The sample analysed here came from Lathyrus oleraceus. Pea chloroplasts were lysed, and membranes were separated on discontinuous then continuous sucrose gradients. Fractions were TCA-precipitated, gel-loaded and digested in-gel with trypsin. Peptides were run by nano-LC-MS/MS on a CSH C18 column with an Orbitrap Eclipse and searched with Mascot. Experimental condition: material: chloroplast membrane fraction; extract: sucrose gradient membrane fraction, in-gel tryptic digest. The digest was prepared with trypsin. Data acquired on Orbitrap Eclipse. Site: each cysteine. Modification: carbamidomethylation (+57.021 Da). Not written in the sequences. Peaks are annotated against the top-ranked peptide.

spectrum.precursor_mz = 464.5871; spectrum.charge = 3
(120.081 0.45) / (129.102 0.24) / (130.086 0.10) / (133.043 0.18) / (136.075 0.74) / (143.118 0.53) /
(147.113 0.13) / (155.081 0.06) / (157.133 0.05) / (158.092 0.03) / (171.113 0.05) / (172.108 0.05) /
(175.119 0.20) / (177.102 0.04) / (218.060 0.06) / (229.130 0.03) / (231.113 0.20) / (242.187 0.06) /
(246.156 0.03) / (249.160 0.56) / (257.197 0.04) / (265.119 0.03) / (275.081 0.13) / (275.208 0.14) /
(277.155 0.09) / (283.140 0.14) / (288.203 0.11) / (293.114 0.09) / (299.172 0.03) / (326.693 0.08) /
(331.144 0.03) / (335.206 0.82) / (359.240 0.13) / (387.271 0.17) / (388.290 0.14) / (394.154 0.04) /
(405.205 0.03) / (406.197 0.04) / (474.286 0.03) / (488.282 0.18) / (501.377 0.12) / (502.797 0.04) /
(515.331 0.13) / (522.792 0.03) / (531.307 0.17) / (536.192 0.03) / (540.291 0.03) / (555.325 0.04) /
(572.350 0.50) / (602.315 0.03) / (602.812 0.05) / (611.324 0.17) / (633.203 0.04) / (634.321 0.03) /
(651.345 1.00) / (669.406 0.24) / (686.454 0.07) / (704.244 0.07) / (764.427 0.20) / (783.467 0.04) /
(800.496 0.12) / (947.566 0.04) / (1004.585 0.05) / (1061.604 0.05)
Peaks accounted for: 120.081 imm. F, 129.102 y1-H2O, 130.086 y1-NH3, 133.043 imm. C(cam), 143.118 a2, 147.113 y1, 171.113 b2, 257.197 y2-H2O, 275.081 internal CGG, 275.208 y2, 299.172 internal NAI, 331.144 b3, 388.290 y3, 474.286 y8++, 501.377 y4, 502.797 y9++, 522.792 y10-NH3++, 531.307 y10++, 602.812 y11-NH3++, 611.324 y11++, 686.454 y6, 783.467 y7-NH3, 800.496 y7, 947.566 y8, 1004.585 y9, 1061.604 y10
Assignment: GLCGGFNNAILKK - 99%
Mods: only the fixed ones | Formula: C61H102N18O17S | Backbone bonds with an ion: 10 of 12 | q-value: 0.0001